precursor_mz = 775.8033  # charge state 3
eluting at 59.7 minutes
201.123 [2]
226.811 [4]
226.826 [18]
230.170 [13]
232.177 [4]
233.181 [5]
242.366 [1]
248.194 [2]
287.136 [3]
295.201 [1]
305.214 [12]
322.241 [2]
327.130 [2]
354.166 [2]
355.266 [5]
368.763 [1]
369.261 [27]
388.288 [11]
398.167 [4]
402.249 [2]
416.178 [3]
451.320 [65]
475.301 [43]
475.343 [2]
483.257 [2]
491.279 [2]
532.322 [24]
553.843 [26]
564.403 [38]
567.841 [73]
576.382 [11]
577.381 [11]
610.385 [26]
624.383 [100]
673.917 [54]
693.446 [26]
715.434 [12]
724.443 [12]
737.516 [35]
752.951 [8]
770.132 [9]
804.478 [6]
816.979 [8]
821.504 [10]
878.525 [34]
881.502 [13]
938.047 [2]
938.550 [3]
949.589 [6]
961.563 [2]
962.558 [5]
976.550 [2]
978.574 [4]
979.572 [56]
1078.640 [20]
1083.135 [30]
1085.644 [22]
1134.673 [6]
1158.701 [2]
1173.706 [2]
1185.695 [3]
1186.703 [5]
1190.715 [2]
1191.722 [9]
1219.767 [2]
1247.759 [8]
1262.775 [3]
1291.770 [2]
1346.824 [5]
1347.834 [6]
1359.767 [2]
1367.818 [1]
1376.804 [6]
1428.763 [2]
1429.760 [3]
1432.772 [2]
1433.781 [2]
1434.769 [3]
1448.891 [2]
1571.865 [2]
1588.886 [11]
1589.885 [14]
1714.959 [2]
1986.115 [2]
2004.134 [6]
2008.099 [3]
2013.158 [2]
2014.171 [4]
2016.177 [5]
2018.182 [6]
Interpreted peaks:
mz,ion
451.32,y1 +K[TMTpro]
564.40,y2 +L
693.45,y3 +E
821.50,y4 +Q
878.53,y5 +G
979.57,y6 +T
1078.64,y7 +V
1191.72,y8 +L
1376.80,y10 +NA
1588.89,y12 +PD
737.52,b1 +[TMTpro]-K[TMTpro]
369.26,b1++
949.59,b3 +PD
475.30,b3++
532.32,b4++ +N
1134.67,b5 +A
567.84,b5++
1247.76,b6 +L
624.38,b6++
1346.82,b7 +V
673.92,b7++
724.44,b8++ +T
752.95,b9++ +G
816.98,b10++ +Q
881.50,b11++ +E
938.05,b12++ +L
804.48,y4-NH3
402.25,y4-H2O++
961.56,y6-H2O
1173.71,y8-H2O
1359.77,y10-NH3
1571.87,y12-NH3
715.43,b8-H2O++
1219.77,a6
770.13,precursor-NH3+++
201.12,int(VT)
287.14,int(TGQ)
327.13,int(PDN)
398.17,int(PDNA)
416.18,int(TGQE)
305.21,tag ion
938.55,b12++ 13C
1347.83,b7 13C
1589.89,y12 13C
Rank 1: [TMTpro]-K[TMTpro]PDNALVTGQELK[TMTpro] (99%)
Chemical formula: C85[13C]21H180N20[15N]6O30; Matched intensity: 74%; Bond coverage: 11 of 12; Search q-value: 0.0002; Protein: Lipoprotein (Bd1594, Q6MMN2); Protein positions: 31-43; Order not fixed by the main ion series: P2-D3

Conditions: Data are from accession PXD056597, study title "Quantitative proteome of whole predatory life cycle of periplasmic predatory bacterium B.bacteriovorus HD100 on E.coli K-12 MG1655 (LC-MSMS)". Organism(s): Bdellovibrio bacteriovorus HD100. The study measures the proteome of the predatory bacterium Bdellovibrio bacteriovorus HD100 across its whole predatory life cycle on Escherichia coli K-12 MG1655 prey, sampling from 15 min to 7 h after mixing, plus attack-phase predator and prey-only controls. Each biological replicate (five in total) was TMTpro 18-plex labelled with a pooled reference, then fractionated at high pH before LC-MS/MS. The sample: strain: HD100 and K-12 MG1655; material: cell pellet; genotype: wild type; medium: Ca/HEPES buffer. The protease here was trypsin. Spectra from Orbitrap Fusion Lumos.